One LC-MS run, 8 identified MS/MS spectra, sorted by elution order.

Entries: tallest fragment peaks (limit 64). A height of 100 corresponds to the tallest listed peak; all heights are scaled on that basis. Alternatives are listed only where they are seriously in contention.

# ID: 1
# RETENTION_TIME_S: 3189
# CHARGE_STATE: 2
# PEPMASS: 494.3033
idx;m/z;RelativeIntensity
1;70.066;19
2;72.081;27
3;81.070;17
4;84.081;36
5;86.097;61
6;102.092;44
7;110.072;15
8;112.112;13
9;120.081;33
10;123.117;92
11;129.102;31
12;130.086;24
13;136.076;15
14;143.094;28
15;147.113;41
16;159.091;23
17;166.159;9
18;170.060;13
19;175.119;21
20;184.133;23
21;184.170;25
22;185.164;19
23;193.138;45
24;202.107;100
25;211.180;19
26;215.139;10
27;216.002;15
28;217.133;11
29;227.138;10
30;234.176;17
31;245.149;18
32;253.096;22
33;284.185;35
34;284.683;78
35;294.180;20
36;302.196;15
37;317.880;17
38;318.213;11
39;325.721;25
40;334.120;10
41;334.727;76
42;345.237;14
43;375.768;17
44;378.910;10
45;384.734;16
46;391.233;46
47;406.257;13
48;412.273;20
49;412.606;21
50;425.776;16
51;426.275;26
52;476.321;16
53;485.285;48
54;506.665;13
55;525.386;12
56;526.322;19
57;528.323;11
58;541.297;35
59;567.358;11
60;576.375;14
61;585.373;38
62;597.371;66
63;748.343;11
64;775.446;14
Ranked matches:
- VLIRDPFK (prob. 0.98)
Calculated monoisotopic mass: 986.5913 Da; Intensity explained: 26%; Residues the ladder does not order: V1-L2, I3-D5
Peak assignments: 70.066 = Imm-P | 72.081 = Imm-V | 84.081 = Imm-K-NH3 | 86.097 = Imm-L/I | 120.081 = Imm-F | 129.102 = y(1)-H2O | 130.086 = y(1)-NH3 | 147.113 = y(1) | 185.164 = a(2) | 294.180 = y(2) | 391.233 = y(3) | 597.371 = b(5) | 775.446 = y(6)

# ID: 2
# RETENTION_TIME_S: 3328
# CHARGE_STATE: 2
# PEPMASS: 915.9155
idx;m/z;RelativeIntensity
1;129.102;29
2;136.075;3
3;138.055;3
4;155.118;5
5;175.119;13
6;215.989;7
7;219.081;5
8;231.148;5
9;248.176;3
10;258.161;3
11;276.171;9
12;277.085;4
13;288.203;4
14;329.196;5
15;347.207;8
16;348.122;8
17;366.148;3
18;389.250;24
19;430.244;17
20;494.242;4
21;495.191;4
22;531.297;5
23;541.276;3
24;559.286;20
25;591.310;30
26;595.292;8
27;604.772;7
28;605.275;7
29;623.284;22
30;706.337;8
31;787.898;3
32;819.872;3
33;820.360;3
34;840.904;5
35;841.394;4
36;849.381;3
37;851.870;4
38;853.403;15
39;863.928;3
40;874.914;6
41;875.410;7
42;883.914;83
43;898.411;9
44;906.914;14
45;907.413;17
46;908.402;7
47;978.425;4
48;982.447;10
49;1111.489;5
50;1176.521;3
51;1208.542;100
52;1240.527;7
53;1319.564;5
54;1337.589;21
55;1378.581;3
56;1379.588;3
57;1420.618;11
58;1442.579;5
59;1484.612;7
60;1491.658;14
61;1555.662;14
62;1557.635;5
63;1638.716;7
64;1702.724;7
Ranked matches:
- KFAM(ox)EPEEFDSDTLR (prob. 0.99)
Calculated monoisotopic mass: 1829.8142 Da; Intensity explained: 83%; Residues the ladder does not order: S11-D12
Peak assignments: 175.119 = y(1) | 219.081 = int AM(ox) | 248.176 = a(2) | 258.161 = b(2)-H2O | 276.171 = b(2) | 277.085 = int M(ox)E | 288.203 = y(2) | 329.196 = b(3)-H2O | 347.207 = b(3) | 348.122 = int AM(ox)E | 366.148 = int FAM(ox) | 389.250 = y(3) | 430.244 = b(4)-CH4SO | 494.242 = b(4) | 495.191 = int FAM(ox)E | 559.286 = b(5)-CH4SO | 591.310 = y(5) | 595.292 = a(5) | 604.772 = y(10)^2 | 605.275 = b(5)-H2O | 623.284 = b(5) | 706.337 = y(6) | 819.872 = y(14)-CH4SO^2 | 849.381 = b(7) | 851.870 = y(14)^2 | 853.403 = y(7) | 883.914 = parent-CH4SO^2 | 906.914 = parent-H2O^2 | 907.413 = parent-H2O^2 isotope | 978.425 = b(8) | 982.447 = y(8) | 1111.489 = y(9) | 1176.521 = b(10)-CH4SO | 1208.542 = y(10) | 1240.527 = b(10) | 1319.564 = y(11)-H2O | 1337.589 = y(11) | 1378.581 = b(12)-CH4SO | 1379.588 = b(12)-CH4SO isotope | 1420.618 = y(12)-CH4SO | 1442.579 = b(12) | 1484.612 = y(12) | 1491.658 = y(13)-CH4SO | 1555.662 = y(13) | 1702.724 = y(14)

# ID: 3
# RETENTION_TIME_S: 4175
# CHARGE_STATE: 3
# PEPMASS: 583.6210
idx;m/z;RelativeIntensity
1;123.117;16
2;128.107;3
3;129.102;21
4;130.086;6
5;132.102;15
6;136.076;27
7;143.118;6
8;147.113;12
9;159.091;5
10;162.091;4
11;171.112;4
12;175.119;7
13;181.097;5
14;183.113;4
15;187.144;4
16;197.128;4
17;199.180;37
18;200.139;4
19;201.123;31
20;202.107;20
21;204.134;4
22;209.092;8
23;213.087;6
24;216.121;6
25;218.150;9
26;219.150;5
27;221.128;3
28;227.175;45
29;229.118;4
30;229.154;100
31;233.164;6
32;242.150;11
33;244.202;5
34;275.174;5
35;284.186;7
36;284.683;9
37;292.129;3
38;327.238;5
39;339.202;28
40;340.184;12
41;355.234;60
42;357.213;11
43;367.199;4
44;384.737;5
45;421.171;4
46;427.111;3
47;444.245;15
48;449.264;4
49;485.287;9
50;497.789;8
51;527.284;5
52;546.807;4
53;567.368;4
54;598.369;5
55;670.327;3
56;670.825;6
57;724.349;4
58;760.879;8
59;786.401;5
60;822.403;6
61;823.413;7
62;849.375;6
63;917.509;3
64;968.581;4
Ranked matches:
- DLYQEWKENVPEAK (prob. 0.90)
Calculated monoisotopic mass: 1747.8417 Da; Intensity explained: 22%; Residues the ladder does not order: D1-L2, Y3-K7, E8-V10, P11-E12
Peak assignments: 129.102 = y(1)-H2O | 130.086 = y(1)-NH3 | 136.076 = Imm-Y | 147.113 = y(1) | 159.091 = Imm-W | 200.139 = y(2)-H2O | 201.123 = a(2) | 218.150 = y(2) | 229.118 = b(2) | 444.245 = y(4) | 670.825 = y(11)-NH3^2 | 760.879 = y(12)^2 | 786.401 = y(7)

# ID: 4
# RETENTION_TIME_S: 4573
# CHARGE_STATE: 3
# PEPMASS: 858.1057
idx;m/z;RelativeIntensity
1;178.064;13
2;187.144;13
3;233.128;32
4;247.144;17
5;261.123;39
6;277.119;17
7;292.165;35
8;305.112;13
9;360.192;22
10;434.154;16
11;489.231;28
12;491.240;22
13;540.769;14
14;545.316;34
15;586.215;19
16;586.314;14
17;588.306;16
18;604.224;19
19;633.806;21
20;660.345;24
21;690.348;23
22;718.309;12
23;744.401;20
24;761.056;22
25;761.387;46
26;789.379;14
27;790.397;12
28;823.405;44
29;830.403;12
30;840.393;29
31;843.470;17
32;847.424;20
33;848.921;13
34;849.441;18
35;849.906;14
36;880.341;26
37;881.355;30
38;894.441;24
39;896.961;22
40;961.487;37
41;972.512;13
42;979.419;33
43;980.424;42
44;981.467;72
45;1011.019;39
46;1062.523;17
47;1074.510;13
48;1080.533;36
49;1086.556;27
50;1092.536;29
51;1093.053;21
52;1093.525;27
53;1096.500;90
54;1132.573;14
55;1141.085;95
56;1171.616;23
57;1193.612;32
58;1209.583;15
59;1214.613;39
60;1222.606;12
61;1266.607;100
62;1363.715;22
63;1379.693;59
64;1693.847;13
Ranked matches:
- KYPYVEVNSILGIDSAYDQNRK (prob. 0.99)
Calculated monoisotopic mass: 2571.2969 Da; Intensity explained: 67%; Residues the ladder does not order: Q19-K22
Peak assignments: 233.128 = int YP-CO | 261.123 = int YP | 292.165 = b(2) | 360.192 = int PYV | 489.231 = int PYVE | 491.240 = y(8)^2 | 540.769 = b(9)^2 | 545.316 = y(4) | 588.306 = b(10)-H2O^2 | 633.806 = y(11)^2 | 660.345 = y(5) | 690.348 = y(12)^2 | 761.056 = y(20)^3 | 761.387 = y(20)^3 isotope | 790.397 = y(14)^2 | 823.405 = y(6) | 847.424 = y(15)^2 | 894.441 = y(7) | 896.961 = y(16)^2 | 961.487 = y(17)^2 | 981.467 = y(8) | 1011.019 = y(18)^2 | 1062.523 = b(9)-H2O | 1080.533 = b(9) | 1092.536 = y(19)^2 | 1096.500 = y(9) | 1132.573 = y(20)-NH3^2 | 1141.085 = y(20)^2 | 1193.612 = b(10) | 1209.583 = y(10) | 1222.606 = y(21)^2 | 1266.607 = y(11) | 1363.715 = b(12) | 1379.693 = y(12) | 1693.847 = y(15)

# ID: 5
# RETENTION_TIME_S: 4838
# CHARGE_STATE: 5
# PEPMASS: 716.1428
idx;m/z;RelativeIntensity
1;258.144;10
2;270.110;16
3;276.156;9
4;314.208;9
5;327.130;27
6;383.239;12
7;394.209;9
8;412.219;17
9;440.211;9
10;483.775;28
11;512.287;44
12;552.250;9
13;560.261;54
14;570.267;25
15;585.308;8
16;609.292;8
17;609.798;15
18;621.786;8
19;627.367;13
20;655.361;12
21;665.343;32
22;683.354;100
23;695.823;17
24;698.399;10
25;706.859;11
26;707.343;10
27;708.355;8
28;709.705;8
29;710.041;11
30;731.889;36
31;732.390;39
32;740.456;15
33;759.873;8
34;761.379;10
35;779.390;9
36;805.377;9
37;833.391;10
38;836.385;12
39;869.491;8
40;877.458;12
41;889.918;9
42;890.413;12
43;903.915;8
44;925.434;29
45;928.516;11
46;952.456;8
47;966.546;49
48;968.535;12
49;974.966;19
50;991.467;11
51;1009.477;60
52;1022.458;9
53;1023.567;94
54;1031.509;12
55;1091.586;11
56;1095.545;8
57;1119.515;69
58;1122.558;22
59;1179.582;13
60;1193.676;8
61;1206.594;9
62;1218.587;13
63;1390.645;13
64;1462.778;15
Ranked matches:
- DVM(ox)QNHLLQM(ox)LC(cam)LVAMEKPATTGSDDVRDEK (prob. 0.90)
Calculated monoisotopic mass: 3575.6728 Da; Intensity explained: 13%; Residues the ladder does not order: D1-M10, L11-C12, M16-E17, P19-D25, D26-D29, E30-K31
Peak assignments: 258.144 = y(2)-H2O | 276.156 = y(2) | 552.250 = y(10)-H2O^2 | 621.786 = b(10)^2 | 695.823 = y(13)^2 | 759.873 = y(14)^2 | 761.379 = y(6) | 889.918 = y(16)^2 | 890.413 = y(16)^2 isotope | 925.434 = y(17)^2 | 974.966 = y(18)^2 | 1031.509 = y(19)^2 | 1390.645 = y(13)
Probable second peptide in the scan: HTVTMIPGDGIGPELMLHVK/3 at m/z 715.71, with 383.239 = y(3) | 570.267 = b(5) | 627.367 = y(5) | 683.354 = b(6) | 869.491 = y(7) | 952.456 = b(9) | 966.546 = y(8) | 1009.477 = b(10) | 1023.567 = y(9) | 1122.558 = b(11) | 1179.582 = b(12) | 1193.676 = y(11) | 1462.778 = y(14)

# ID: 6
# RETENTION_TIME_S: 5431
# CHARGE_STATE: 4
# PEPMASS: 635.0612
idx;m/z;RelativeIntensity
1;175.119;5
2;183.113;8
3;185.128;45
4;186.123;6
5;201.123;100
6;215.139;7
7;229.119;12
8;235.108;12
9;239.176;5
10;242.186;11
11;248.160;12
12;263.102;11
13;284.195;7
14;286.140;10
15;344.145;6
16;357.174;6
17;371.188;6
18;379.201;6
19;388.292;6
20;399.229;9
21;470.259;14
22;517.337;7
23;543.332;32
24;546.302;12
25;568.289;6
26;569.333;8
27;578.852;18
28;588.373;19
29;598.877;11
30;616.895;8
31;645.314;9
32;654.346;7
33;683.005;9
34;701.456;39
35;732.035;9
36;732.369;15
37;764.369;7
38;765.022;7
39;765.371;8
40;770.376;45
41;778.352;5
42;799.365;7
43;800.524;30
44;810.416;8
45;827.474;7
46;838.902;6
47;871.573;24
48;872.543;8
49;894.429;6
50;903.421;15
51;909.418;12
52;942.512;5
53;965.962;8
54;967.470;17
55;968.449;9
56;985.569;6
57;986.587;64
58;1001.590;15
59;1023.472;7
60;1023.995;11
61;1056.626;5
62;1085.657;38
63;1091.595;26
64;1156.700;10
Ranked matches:
- DIDFLKEEEHDRFLEEIMTK (prob. 0.99)
Calculated monoisotopic mass: 2536.2156 Da; Intensity explained: 32%; Residues the ladder does not order: D1-I2, E8-L14, T19-K20
Peak assignments: 201.123 = a(2) | 229.119 = b(2) | 248.160 = y(2) | 344.145 = b(3) | 379.201 = y(3) | 546.302 = int RFLE | 645.314 = y(15)^3 | 683.005 = y(16)^3 | 732.035 = y(17)^3 | 732.369 = y(17)^3 isotope | 765.371 = y(12)-H2O^2 | 770.376 = y(18)^3 | 838.902 = y(13)^2 | 894.429 = b(14)^2 | 903.421 = y(14)^2 | 967.470 = y(15)^2 | 1023.472 = b(16)^2

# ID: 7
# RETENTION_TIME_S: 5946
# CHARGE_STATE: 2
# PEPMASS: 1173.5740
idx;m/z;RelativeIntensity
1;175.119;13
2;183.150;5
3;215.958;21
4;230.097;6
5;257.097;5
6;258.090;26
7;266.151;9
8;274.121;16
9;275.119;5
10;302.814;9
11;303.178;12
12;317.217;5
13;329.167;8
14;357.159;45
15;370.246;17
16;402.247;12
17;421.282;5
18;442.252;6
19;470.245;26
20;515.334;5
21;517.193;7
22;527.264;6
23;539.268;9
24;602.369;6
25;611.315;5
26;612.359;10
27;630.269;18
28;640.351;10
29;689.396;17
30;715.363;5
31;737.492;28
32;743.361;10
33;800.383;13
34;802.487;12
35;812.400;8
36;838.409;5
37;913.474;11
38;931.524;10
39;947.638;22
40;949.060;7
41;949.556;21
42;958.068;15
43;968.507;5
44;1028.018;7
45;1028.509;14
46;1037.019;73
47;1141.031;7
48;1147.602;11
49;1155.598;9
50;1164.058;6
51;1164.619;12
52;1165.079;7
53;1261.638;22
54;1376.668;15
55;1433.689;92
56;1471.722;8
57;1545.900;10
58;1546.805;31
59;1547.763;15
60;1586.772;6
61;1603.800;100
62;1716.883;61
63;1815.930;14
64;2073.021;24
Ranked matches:
- LC(cam)PC(cam)VLGLGDNSEELSSLVQR (prob. 0.99)
Calculated monoisotopic mass: 2345.1355 Da; Intensity explained: 69%; Residues the ladder does not order: L1-C2, P3-C4, S12-E13
Peak assignments: 175.119 = y(1) | 230.097 = int C(cam)P-CO | 258.090 = int C(cam)P | 274.121 = b(2) | 303.178 = y(2) | 357.159 = int PC(cam)V | 402.247 = y(3) | 470.245 = int PC(cam)VL | 515.334 = y(4) | 517.193 = int C(cam)PC(cam)V | 527.264 = int PC(cam)VLG | 602.369 = y(5) | 630.269 = b(5) | 640.351 = int PC(cam)VLGL | 689.396 = y(6) | 715.363 = a(6) | 743.361 = b(6) | 800.383 = b(7) | 802.487 = y(7) | 913.474 = b(8) | 931.524 = y(8) | 1028.018 = y(19)-H2O^2 | 1028.509 = y(19)-NH3^2 | 1037.019 = y(19)^2 | 1147.602 = y(10) | 1165.079 = parent-NH3^2 | 1261.638 = y(11) | 1376.668 = y(12) | 1433.689 = y(13) | 1586.772 = y(15)-NH3 | 1603.800 = y(15) | 1716.883 = y(16) | 1815.930 = y(17) | 2073.021 = y(19)

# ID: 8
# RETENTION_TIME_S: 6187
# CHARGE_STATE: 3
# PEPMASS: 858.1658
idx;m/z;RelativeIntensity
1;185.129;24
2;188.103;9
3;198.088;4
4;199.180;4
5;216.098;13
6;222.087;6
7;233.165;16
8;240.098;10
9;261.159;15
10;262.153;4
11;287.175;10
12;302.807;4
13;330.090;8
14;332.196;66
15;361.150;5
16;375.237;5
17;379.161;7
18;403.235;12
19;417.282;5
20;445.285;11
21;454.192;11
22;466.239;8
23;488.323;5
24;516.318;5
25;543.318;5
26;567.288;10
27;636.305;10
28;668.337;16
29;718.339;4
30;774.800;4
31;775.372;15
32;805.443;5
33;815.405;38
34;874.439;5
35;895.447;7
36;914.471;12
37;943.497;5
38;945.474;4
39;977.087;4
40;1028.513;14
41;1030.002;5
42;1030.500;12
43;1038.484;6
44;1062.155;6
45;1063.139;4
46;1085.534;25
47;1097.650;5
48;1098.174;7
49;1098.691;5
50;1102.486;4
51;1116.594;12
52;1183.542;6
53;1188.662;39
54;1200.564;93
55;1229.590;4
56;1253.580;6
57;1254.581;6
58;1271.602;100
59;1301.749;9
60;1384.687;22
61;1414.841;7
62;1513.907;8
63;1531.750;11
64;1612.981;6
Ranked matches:
- NTYAGLQLVVVILPGKTPVYAEVK (prob. 0.90)
Calculated monoisotopic mass: 2571.4676 Da; Intensity explained: 16%; Residues the ladder does not order: N1-T2, G5-L6, Q7-V9, P14-T17, P18-K24
Peak assignments: 188.103 = a(2) | 198.088 = b(2)-H2O | 216.098 = b(2) | 361.150 = b(3)-H2O | 379.161 = b(3) | 805.443 = y(7) | 943.497 = b(9)-NH3 | 977.087 = y(18)^2 | 1062.155 = y(20)^2 | 1097.650 = y(21)^2 | 1188.662 = y(11) | 1301.749 = y(12) | 1414.841 = y(13) | 1513.907 = y(14) | 1612.981 = y(15)

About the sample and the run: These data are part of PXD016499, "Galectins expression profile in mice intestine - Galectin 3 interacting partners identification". Sample source (organism): Mus musculus. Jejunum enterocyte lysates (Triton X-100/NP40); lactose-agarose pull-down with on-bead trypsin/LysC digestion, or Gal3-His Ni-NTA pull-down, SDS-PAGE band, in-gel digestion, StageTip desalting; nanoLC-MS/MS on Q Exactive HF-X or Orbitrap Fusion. The sample: strain: C57BL/6; material: jejunum enterocytes. Cleavage enzyme: trypsin. The experiment used HCD for fragmentation.